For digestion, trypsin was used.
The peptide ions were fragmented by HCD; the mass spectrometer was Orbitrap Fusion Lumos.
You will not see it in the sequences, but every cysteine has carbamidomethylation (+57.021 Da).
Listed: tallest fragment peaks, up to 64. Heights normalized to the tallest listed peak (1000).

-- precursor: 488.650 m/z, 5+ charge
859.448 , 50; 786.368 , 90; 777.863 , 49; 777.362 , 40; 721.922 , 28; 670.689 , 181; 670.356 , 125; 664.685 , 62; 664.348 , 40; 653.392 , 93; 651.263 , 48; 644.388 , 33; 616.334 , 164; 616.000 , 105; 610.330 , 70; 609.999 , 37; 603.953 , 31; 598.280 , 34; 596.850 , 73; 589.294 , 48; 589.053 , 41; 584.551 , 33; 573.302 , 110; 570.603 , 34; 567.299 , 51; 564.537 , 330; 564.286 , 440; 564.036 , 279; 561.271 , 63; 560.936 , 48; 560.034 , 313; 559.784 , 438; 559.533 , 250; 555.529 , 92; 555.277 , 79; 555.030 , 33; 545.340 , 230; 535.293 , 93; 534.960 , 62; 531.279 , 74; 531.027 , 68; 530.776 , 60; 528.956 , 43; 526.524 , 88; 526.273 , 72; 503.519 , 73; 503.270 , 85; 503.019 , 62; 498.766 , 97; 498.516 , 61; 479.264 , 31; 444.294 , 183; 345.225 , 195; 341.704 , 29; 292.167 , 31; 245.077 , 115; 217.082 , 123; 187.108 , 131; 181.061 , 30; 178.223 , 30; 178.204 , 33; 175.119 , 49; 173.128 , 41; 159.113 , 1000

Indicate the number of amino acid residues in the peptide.
Peptide length = 21 residues.

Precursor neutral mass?
2438.214 Da. Working: subtract the proton mass 1.00728 from the m/z, then multiply by 5.

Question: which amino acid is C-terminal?
Residue: arginine (R).

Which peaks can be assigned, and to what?
* 175.119 = y(1)
* 345.225 = y(3)
* 444.294 = y(4)
* 545.340 = y(5)
* 341.704 = y(6)(2+)
* 596.850 = y(11)(2+)
* 653.392 = y(12)(2+)
* 721.922 = y(13)(2+)
* 534.960 = y(14)(3+)
* 859.448 = y(15)(2+)
* 573.302 = y(15)(3+)
* 616.000 = y(16)(3+)
* 670.356 = y(17)(3+)
* 187.108 = b(2)
* 644.388 = y(12)-H2O(2+)
* 159.113 = a(2)
* 535.293 = y(14)(3+)+i
* 616.334 = y(16)(3+)+i
* 670.689 = y(17)(3+)+i

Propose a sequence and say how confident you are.
SVDEYKDCHLARVPSHTVVAR 99%